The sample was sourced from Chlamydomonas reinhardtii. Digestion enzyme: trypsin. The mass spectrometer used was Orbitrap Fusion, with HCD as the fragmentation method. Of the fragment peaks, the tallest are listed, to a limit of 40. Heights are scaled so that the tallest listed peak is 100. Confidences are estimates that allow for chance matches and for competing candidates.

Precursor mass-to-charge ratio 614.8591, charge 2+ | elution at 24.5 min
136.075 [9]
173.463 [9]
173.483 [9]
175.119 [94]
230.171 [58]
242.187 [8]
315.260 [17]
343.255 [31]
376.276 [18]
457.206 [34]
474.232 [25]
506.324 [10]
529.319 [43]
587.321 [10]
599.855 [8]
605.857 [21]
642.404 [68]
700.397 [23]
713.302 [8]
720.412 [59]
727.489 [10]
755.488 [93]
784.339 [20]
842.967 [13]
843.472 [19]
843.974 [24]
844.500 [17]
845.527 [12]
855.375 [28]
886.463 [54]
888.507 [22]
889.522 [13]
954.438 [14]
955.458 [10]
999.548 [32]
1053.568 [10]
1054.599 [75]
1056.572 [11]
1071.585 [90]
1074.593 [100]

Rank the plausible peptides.
- (+229.16)-LGELLPSDR	0.98

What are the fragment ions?
y1 at 175.119, cleaved tag at 230.171, a1 at 315.260, b1 at 343.255, y4-NH3 at 457.206, y4 at 474.232, b3 at 529.319, y5 at 587.321, p-H2O(2+) at 605.857, b4 at 642.404, y6 at 700.397, a5 at 727.489, b5 at 755.488, y8 at 886.463, b8 at 1054.599